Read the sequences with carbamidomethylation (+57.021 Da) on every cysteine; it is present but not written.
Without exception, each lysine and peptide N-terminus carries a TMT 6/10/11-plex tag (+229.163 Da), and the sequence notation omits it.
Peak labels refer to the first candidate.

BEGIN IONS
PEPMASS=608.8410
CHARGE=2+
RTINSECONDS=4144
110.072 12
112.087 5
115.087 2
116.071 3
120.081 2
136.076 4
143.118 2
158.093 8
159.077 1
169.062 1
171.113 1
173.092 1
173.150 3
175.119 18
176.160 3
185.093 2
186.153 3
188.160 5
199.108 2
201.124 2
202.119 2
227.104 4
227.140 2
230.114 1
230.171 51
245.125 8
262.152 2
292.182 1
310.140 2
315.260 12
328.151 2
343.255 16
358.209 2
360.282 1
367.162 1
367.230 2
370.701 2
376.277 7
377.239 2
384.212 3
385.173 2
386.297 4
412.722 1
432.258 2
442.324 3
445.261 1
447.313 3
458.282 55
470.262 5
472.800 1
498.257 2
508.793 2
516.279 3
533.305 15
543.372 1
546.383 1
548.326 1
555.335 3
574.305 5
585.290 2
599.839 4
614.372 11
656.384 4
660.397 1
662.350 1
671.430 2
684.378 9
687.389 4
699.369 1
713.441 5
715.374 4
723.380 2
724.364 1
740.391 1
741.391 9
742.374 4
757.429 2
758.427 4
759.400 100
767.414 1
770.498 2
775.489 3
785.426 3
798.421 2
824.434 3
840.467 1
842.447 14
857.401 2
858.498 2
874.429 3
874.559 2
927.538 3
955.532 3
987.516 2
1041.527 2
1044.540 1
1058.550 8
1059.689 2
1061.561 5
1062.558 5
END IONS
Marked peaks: 175.12: y1 +R; 262.15: y2 +S; 432.26: y4 +GL; 533.31: y5 +T; 662.35: y6 +E; 759.40: y7 +P; 874.43: y8 +D; 343.26: b1 +L; 458.28: b2 +D; 555.34: b3 +P; 684.38: b4 +E; 785.43: b5 +T; 842.45: b6 +G; 955.53: b7 +L; 158.09: y1-NH3; 245.13: y2-NH3; 358.21: y3-NH3; 516.28: y5-NH3; 741.39: y7-H2O; 742.37: y7-NH3; 857.40: y8-NH3; 767.41: b5-H2O; 824.43: b6-H2O; 315.26: a1; 656.38: a4; 757.43: a5; 927.54: a7; 599.84: prec-H2O²⁺; 143.12: int(GL-CO); 159.08: int(TG); 171.11: int(GL); 199.11: int(PE-CO); 201.12: int(LS); 227.10: int(PE); 310.14: int(PET-H2O); 328.15: int(PET); 385.17: int(PETG); 498.26: int(PETGL); 585.29: int(PETGLS); 112.09: R-NH3 immonium; 230.17: intact tag
Potential peptides:
1. LDPETGLSR (99%)
Modifications: only the fixed ones | Calculated mass: 1215.6662 Da | Error: +1.0 ppm | Explained intensity: 70% | Measured neutral mass: 1215.667 Da | Stretches of unproven order: none

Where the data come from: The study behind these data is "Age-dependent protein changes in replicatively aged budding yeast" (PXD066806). The biological source of the sample is Saccharomyces cerevisiae. The study asks which nuclear proteins change in abundance in the earliest stages of replicative aging in budding yeast. Nuclei from young daughter cells (about 0-2 generations) and moderately aged mother cells (about 6-7 generations) from mini-chemostat aging devices were compared by TMT proteomics, with 5 biological replicates per group multiplexed together. Nuclei isolated with a kit, bead-beaten in urea buffer, reduced, alkylated, methanol/chloroform precipitated, trypsin digested, C18 desalted, TMT labelled and pooled; nano C18 LC, 2 h gradient, Q Exactive HF-X, HCD MS2. Recorded for this sample: strain: BY4743 (diploid); material: isolated nuclei. Proteins were subjected to digestion with trypsin.